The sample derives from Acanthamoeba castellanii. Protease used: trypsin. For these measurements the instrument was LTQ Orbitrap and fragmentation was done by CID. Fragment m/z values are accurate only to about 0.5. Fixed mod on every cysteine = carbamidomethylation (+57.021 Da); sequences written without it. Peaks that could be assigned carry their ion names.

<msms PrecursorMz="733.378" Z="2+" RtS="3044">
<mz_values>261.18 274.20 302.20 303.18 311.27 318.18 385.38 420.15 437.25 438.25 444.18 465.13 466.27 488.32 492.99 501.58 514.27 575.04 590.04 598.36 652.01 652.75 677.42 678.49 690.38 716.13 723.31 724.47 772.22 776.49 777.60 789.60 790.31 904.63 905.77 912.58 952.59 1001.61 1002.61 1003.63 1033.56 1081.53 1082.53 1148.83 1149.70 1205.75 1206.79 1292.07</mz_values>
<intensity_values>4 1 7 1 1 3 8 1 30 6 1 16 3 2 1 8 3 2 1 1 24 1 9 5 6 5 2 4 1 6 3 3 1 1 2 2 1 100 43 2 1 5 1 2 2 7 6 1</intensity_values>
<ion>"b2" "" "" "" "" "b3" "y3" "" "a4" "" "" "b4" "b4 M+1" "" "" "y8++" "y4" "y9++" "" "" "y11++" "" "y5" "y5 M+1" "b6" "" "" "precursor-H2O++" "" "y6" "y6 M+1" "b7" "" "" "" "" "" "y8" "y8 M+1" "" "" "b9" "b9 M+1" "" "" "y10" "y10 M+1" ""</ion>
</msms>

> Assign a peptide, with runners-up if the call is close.
1. YPGFPQVYEPLR (confidence 0.99)

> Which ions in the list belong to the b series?
b2, b3, b4, b6, b7 and b9.

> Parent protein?
Inosineuridine preferring nucleoside hydrolase family protein (ACA1_101060, L8GG65), residues 124 to 135.